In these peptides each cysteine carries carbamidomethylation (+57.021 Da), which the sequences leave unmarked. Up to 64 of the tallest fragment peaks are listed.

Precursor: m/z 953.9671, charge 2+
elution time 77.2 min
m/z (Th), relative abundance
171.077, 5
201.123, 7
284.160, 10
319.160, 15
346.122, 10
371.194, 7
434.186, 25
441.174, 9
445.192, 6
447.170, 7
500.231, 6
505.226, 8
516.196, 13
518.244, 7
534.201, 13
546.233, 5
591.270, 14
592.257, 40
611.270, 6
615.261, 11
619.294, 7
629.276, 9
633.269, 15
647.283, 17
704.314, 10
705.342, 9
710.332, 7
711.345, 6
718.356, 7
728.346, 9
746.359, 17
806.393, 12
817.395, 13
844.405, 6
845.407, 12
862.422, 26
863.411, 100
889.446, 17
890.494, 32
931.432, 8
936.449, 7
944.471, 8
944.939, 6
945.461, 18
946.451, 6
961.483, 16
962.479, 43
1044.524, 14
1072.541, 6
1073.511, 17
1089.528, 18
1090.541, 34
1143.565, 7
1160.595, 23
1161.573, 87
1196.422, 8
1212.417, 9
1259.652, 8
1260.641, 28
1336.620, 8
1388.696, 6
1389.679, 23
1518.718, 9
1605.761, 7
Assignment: ISTSEEVAQVGTISAN[Deamidated]GDK - secure, 99%
Mods: deamidation on N16
Monoisotopic mass: 1905.9167 Da
Bond coverage: 15 of 18
Annotated peaks: 201.123 (b2) | 284.160 (b3-18) | 319.160 (y3) | 346.122 (internal SEE) | 371.194 (b4-18) | 434.186 (y4) | 445.192 (internal SEEV) | 447.170 (internal TSEE) | 500.231 (b5-18) | 505.226 (y5) | 518.244 (b5) | 592.257 (y6) | 619.294 (a6) | 629.276 (b6-18) | 647.283 (b6) | 705.342 (y7) | 718.356 (a7) | 728.346 (b7-18) | 746.359 (b7) | 806.393 (y8) | 817.395 (b8) | 845.407 (y9-18) | 863.411 (y9) | 944.471 (y10-18) | 945.461 (b9) | 962.479 (y10) | 1044.524 (b10) | 1072.541 (y11-18) | 1073.511 (y11-17) | 1090.541 (y11) | 1143.565 (y12-18) | 1161.573 (y12) | 1260.641 (y13) | 1389.679 (y14) | 1518.718 (y15) | 1605.761 (y16)

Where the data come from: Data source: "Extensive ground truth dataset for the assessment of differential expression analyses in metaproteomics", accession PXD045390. Digestion was done with trypsin. Acquisition: HCD on Orbitrap Exploris 480.